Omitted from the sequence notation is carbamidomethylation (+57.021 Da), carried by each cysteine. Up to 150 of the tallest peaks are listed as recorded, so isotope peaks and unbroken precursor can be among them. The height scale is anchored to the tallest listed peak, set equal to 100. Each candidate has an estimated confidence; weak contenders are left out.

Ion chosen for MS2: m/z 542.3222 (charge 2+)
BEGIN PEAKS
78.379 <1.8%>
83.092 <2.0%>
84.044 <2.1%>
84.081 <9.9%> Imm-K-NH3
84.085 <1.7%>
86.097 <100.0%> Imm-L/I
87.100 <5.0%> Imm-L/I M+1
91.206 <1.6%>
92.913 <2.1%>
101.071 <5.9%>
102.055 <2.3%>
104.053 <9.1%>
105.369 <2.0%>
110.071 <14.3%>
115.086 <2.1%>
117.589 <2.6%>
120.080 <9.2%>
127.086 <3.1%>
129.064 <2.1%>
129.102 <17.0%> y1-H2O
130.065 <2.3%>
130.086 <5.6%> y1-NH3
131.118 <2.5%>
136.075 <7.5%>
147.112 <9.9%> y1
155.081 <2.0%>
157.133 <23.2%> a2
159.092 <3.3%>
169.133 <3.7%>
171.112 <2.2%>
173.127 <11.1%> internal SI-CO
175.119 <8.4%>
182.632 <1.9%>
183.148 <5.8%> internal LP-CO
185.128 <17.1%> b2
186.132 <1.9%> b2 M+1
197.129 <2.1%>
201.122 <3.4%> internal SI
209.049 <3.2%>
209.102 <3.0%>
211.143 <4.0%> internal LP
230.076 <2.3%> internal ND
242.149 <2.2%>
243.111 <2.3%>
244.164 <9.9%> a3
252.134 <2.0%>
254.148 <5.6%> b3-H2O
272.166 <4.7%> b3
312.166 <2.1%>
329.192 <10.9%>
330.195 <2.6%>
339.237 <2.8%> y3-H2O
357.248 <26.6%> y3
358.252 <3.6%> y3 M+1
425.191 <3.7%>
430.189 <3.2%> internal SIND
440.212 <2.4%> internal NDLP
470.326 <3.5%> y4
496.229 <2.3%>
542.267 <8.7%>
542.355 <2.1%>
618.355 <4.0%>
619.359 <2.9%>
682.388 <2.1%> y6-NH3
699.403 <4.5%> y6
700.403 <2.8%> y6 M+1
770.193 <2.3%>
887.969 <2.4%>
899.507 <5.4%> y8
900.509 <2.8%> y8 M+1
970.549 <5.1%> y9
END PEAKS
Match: IASINDLPIK (confidence 99%)
PTMs: none
Chemical formula: C49H86N12O15
Calculated monoisotopic mass: 1082.6336 Da
Error: -3.4 ppm
Matched intensity: 66%
Source protein: 50S ribosomal protein L21 (NITMOv2_1282, A0A0K2G9U1)
Organism: Nitrospira moscoviensis
Observed mass: 1082.630 Da

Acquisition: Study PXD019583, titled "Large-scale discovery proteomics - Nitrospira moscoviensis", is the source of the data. The sample was prepared from Nitrospira moscoviensis. Conditions of this sample: run type: fraction series; strain: M-1; genome: NZ_CP011801.1; material: cells; medium: NOB mineral salts medium with nitrite; setting: membrane bioreactor, steady state; extract: soluble protein fraction, high pH reversed-phase fractionated; fraction: high pH fraction 5. Enzyme: trypsin. The mass spectrometer used for acquisition was Q Exactive.